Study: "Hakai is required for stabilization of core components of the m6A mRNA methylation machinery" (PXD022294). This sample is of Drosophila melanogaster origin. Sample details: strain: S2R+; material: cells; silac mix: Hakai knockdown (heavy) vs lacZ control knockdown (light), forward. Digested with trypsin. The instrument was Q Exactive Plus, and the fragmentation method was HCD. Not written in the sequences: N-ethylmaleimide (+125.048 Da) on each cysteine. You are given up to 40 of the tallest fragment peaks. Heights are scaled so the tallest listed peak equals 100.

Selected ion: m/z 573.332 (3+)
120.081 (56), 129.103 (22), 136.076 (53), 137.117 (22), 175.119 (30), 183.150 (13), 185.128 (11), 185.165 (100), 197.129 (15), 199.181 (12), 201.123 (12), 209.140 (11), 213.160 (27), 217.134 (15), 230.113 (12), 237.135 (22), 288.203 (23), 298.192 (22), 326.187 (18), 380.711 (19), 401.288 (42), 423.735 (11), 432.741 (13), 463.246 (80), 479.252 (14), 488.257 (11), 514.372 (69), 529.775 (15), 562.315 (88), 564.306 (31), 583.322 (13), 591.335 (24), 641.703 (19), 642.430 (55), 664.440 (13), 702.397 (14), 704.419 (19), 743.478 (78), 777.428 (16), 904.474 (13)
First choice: [Delta:H(2)C(2)]-IWHVPTSQTQLLLR
Conf.: very likely
Modifications: an acetaldehyde adduct on the N-terminus
Matched intensity: 54%
Backbone bonds with an ion: 10 of 13
Source protein: Pre-mRNA-processing factor 19 (Prp19, Q7KLW9)
Species: Drosophila melanogaster
Observed mass: 1716.974 Da
Order not shown by the fragments: I1-W2, P5-T6, S7-Q8
Fragment ions: 175.119 (y1), 197.129 (int VP), 209.140 (int HV-CO), 230.113 (int QT), 237.135 (int HV), 288.203 (y2), 298.192 (a2), 326.187 (b2), 380.711 (b6++), 401.288 (y3), 463.246 (b3), 479.252 (b8-H2O++), 488.257 (b8++), 514.372 (y4), 529.775 (b9-H2O++), 562.315 (b4), 642.430 (y5), 743.478 (y6)